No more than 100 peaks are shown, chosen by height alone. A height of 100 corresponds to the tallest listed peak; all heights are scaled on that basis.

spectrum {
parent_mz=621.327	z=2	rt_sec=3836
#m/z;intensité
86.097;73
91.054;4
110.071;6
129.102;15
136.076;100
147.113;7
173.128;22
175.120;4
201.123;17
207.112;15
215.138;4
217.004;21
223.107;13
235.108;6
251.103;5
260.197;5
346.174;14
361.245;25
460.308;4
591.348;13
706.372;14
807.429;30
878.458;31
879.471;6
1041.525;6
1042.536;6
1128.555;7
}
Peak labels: y1 +K (147.113), y2 +L (260.197), y3 +T (361.245), y4 +V (460.308), y5 +M (591.348), y6 +D (706.372), y7 +T (807.429), y8 +A (878.458), y9 +Y (1041.525), y10 +S (1128.555), b2 +LS (201.123), y1-18 (129.102), b3-18 (346.174), a2 (173.128), int YA-28 (207.112), int TL (215.138), int SY-28 (223.107), int YA (235.108), int SY (251.103), L/I immonium (86.097), Y immonium (136.076), y9 M+1 (1042.536)
First choice: LSYATDMVTLK - 0.99
PTMs: none | Elemental formula: C55H92N12O18S | Calculated mass: 1240.6373 Da | Explained intensity: 91% | Bond coverage: 10 of 10 | Source protein: Asparagine--oxo-acid transaminase (aspB, Q8DTM1) | Protein positions: 371-381

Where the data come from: organism=Streptococcus mutans serotype C. The sample: material: cytoplasmic membrane; medium: Terleckyj defined medium; genotype: sfp deletion. Enzymatic digestion was performed using trypsin. MS used: Q Exactive HF.